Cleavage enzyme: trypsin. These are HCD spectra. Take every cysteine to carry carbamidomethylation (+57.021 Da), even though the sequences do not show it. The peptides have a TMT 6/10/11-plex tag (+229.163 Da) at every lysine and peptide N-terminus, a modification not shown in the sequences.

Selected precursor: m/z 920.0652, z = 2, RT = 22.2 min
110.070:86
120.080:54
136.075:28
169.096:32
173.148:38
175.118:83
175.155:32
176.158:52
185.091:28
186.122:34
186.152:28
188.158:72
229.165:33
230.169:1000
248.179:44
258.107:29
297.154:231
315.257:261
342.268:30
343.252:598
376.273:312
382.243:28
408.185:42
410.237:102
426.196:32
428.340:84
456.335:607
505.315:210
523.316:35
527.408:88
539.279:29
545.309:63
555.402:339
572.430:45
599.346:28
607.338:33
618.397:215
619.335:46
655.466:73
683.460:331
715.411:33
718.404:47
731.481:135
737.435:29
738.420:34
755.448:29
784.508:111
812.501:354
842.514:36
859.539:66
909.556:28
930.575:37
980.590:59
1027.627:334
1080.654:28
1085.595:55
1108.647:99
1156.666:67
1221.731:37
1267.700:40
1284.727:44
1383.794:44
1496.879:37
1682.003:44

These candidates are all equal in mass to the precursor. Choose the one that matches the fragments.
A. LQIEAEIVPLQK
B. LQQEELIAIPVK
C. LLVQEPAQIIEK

Answer: C, LLVQEPAQIIEK. Tally of matched b and y ions: 3 for A, 3 for B and 20 for C.

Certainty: 99%
Annotated peaks: 169.096 PA internal; 230.169 intact tag; 258.107 QE internal; 297.154 PAQ internal; 315.257 a_1; 343.252 b_1; 376.273 y_1; 410.237 PAQI internal; 426.196 QEPA internal; 428.340 a_2; 456.335 b_2; 505.315 y_2; 523.316 PAQII internal; 527.408 a_3; 555.402 b_3; 618.397 y_3; 655.466 a_4; 683.460 b_4; 731.481 y_4; 784.508 a_5; 812.501 b_5; 842.514 y_5-NH3; 859.539 y_5; 909.556 b_6; 930.575 y_6; 980.590 b_7; 1027.627 y_7; 1080.654 a_8; 1108.647 b_8; 1156.666 y_8; 1221.731 b_9; 1267.700 y_9-NH3; 1284.727 y_9; 1383.794 y_10; 1496.879 y_11